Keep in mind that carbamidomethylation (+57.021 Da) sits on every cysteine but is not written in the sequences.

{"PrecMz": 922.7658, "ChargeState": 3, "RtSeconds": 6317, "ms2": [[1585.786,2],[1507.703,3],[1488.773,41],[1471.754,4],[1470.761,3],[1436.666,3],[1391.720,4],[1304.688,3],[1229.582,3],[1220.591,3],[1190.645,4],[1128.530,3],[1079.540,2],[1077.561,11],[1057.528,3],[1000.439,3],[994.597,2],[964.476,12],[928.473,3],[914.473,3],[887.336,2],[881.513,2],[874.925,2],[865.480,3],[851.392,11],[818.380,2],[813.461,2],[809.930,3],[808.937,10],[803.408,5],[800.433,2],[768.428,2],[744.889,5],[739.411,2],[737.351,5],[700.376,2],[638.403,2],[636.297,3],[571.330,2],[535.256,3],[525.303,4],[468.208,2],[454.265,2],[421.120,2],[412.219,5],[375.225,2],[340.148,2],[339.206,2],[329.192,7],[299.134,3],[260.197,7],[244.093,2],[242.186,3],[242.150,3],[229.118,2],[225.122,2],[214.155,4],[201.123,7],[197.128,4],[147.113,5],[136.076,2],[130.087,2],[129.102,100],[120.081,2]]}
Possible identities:
* QLDQCEMILQASEYEDLENKPGR 0.90
Chemical formula: C115H184N32O43S2
Error: +4.3 ppm
Backbone bonds with an ion: 11 of 22
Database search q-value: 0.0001
Species: Mus musculus
Neutral mass: 2765.276 Da
Marked peaks: immonium Y at 136.076; a2 at 214.155; b2-NH3 at 225.122; b2 at 242.150; y3 at 329.192; b3-NH3 at 340.148; b4-NH3 at 468.208; y5 at 571.330; y6 at 700.376; y7 at 813.461; y14²⁺ at 818.380; y15²⁺ at 874.925; b7-H2O at 887.336; y9 at 1057.528; y10 at 1220.591; y12 at 1436.666; y13 at 1507.703
Apparently also in the isolation window: DLKPSNLLLNTTCDLK, charge 2, m/z 922.99; its peaks: y1 at 147.113; b2 at 229.118; y2 at 260.197; y3 at 375.225; b4 at 454.265; y4 at 535.256; y5 at 636.297; y6 at 737.351; b7 at 768.428; y7 at 851.392; b8 at 881.513; y8 at 964.476; b9 at 994.597; y9 at 1077.561; y10 at 1190.645; y11 at 1304.688; y12 at 1391.720; b13 at 1470.761; y13 at 1488.773; b14 at 1585.786

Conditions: Sample organism: Mus musculus. The proteins underwent trypsin digestion. Fragmentation: HCD; instrument: Orbitrap Exploris 480.